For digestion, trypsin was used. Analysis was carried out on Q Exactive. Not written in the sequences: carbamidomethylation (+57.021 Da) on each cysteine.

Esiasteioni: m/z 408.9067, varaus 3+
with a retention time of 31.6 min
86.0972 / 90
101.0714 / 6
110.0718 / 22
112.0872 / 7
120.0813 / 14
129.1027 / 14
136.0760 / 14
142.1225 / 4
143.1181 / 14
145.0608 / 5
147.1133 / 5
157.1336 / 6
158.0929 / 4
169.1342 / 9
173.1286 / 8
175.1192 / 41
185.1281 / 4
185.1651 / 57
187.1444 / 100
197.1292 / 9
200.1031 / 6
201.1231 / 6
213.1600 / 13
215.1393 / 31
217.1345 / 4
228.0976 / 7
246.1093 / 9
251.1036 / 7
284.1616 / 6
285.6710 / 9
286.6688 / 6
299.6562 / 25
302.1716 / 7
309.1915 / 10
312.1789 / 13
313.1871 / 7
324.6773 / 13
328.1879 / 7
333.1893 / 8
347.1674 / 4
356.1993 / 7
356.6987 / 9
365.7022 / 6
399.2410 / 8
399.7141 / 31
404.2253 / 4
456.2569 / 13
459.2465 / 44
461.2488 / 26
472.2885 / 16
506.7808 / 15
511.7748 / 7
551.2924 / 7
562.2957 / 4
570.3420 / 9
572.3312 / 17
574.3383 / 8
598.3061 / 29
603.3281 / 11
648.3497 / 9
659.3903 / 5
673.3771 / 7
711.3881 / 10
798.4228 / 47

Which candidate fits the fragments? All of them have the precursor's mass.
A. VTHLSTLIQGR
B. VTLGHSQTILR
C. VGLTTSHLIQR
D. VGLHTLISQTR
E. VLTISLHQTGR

E - VLTISLHQTGR. Matched ions (b and y): 2 for A, 3 for B, 1 for C, 2 for D and 12 for E.

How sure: firm, 99%
Identified fragments: {"imm L/I": 86.0972, "imm Q": 101.0714, "imm H": 110.0718, "imm R-NH3": 112.0872, "y1-NH3+": 158.0929, "internal IS-CO": 173.1286, "y1+": 175.1192, "a2+": 185.1651, "internal LT-CO": 187.1444, "internal LT-H2O": 197.1292, "internal IS": 201.1231, "b2+": 213.1600, "internal LT": 215.1393, "internal TIS-H2O": 284.1616, "y5++": 299.6562, "internal TIS": 302.1716, "y3+": 333.1893, "y6++": 356.1993, "y7++": 399.7141, "y8++": 456.2569, "y4+": 461.2488, "y9++": 506.7808, "y5+": 598.3061, "y6+": 711.3881, "y7+": 798.4228}